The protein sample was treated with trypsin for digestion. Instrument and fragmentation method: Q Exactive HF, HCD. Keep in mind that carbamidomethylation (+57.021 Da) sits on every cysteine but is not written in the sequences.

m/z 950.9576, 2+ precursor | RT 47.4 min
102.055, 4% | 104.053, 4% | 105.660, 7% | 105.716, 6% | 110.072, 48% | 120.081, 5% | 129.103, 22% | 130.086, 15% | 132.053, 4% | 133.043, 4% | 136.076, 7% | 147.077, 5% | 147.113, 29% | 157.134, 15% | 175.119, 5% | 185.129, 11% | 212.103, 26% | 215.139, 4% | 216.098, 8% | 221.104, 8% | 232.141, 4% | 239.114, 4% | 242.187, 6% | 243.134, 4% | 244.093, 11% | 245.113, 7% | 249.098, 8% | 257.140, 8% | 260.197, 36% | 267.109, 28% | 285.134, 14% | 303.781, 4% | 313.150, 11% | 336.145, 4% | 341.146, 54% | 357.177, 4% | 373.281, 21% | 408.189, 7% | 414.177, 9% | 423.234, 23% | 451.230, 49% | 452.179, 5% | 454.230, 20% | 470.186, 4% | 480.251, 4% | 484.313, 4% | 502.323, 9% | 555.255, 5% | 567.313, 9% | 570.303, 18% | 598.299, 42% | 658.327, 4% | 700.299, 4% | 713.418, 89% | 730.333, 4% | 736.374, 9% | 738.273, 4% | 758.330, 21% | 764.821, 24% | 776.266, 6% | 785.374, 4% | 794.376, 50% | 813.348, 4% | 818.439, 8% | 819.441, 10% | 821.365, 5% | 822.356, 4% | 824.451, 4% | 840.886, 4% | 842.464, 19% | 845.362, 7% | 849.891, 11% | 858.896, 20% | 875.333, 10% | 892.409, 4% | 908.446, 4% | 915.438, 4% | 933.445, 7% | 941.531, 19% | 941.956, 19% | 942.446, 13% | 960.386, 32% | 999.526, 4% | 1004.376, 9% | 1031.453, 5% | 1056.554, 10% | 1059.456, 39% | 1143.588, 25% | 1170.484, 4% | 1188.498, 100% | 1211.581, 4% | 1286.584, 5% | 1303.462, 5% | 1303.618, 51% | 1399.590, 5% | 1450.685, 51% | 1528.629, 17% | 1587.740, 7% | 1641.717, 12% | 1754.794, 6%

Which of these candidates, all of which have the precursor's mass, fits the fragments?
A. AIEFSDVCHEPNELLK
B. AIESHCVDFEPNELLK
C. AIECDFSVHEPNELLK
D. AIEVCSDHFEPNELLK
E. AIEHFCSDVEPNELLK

E; AIEHFCSDVEPNELLK. Per candidate, the matched b and y ions number 20 for A, 20 for B, 20 for C, 20 for D and 30 for E.

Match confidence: 0.99
Peak assignments:
ion	m/z
b10+	1188.498
y6+	713.418
int(EPN)	341.146
y11+	1303.618
y12+	1450.685
y13++	794.376
b4+	451.230
H immonium	110.072
b5+	598.299
b9+	1059.456
y2+	260.197
b8+	960.386
y1+	147.113
int(EH)	267.109
int(PN)	212.103
y10+	1143.588
b13++	764.821
a4+	423.234
y1-H2O+	129.103
b6+	758.330
y3+	373.281
y14++	858.896
int(PNEL)	454.230
y8+	941.531
precursor-H2O++	941.956
y7+	842.464
a5+	570.303
b13+	1528.629
y1-NH3+	130.086
a2+	157.134
int(HF)	285.134
precursor-NH3++	942.446
b14+	1641.717
b2+	185.129
y14-H2O++	849.891
int(NE)	244.093
y9+	1056.554
y4+	502.323
int(EHF)	414.177
int(PNELL)	567.313
int(EH-H2O)	249.098
int(HF-CO)	257.140
int(NE-CO)	216.098
y13+	1587.740
b7+	845.362
b15+	1754.794
y2-H2O+	242.187
y11-NH3+	1286.584
b14++	821.365
a9+	1031.453
F immonium	120.081
b12+	1399.590
int(EH-CO)	239.114
C(cam) immonium	133.043
int(EPNE)	470.186
int(NEL)	357.177
y4-H2O+	484.313
a6+	730.333
b10-H2O+	1170.484
E immonium	102.055
int(IE-CO)	215.139
y7-H2O+	824.451
int(IE)	243.134
b12++	700.299
y15++	915.438
y13-H2O++	785.374